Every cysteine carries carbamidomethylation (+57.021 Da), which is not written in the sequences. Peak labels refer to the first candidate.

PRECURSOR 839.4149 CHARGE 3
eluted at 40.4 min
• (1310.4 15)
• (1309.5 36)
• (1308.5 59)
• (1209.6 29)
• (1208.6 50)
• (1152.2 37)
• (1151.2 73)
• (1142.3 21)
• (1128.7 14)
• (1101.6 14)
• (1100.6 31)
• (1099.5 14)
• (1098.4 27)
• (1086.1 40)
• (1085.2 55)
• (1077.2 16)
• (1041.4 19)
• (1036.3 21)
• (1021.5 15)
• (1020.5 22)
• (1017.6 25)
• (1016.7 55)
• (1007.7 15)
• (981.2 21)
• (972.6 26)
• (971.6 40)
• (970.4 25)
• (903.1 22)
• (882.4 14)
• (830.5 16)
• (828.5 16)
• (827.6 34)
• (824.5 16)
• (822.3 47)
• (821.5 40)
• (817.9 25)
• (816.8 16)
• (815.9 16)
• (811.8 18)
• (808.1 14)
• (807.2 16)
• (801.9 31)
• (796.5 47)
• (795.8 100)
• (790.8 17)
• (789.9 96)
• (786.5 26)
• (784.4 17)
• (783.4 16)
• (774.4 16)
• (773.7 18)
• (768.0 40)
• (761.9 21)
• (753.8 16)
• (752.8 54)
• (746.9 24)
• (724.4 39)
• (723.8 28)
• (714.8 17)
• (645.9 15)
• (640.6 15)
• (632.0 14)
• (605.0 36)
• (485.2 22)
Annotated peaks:
y4 485.2
y7 783.4
y8 882.4
y11 1208.6
y11^2+ 605.0
y15^2+ 774.4
y17^2+ 903.1
y18^2+ 971.6
y19^2+ 1036.3
y20^2+ 1100.6
y21^2+ 1151.2
y21^3+ 768.0
b8 970.4
b9 1041.4
b10 1098.4
b12 1308.5
b15^2+ 817.9
b18^2+ 981.2
b19^2+ 1016.7
b20^2+ 1085.2
b21^2+ 1128.7
b21^3+ 752.8
b22^3+ 795.8
b12-18^2+ 645.9
b19-18^2+ 1007.7
b10 M+1 1099.5
y11 M+1 1209.6
b12 M+1 1309.5
Peptide: SQTEEHEEAGPLPTKVNLAHSEI, probability 0.99
Modifications: none
Calculated monoisotopic mass: 2515.2191 Da
Intensity explained: 51%
Cleavages seen: 16 of 22
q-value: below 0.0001
Protein match: Transmembrane protein 59 (Tmem59, Q9QY73)
Residues: 301-323
Taxon: Mus musculus
Precursor neutral mass: 2515.223 Da
Order not fixed by the main ion series: S1-Q2, P11-L12, P13-K15, N17-L18

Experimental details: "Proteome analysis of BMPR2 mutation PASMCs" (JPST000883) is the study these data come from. This one is from Mus musculus. Digestion was done with trypsin. The data come from Orbitrap Fusion ETD. Low-resolution MS/MS; allow 0.5 m/z on fragment masses.